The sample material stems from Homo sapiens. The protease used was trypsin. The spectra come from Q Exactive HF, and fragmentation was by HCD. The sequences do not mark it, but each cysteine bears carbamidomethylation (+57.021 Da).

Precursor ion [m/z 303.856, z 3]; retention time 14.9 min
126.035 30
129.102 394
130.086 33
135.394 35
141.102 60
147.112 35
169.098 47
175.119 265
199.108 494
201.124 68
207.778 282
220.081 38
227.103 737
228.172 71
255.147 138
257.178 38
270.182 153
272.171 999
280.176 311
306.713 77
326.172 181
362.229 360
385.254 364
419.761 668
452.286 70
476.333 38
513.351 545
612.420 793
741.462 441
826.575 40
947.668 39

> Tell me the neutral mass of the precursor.
908.546 Da, obtained as 3 × (m/z − 1.00728).

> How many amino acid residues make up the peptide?
The peptide has 8 residues.

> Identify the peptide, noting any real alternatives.
APEVKLPR
Probability correct: 0.99

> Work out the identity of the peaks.
141.10: a2, 169.10: b2, 175.12: y1, 199.11: internal-PE-28, 227.10: internal-PE, 228.17: internal-VK, 255.15: y2-17, 257.18: y4^2, 272.17: y2, 280.18: y7^3, 306.71: y5^2, 326.17: internal-PEV, 362.23: y6-18^2, 385.25: y3, 419.76: y7^2, 513.35: y4, 612.42: y5, 741.46: y6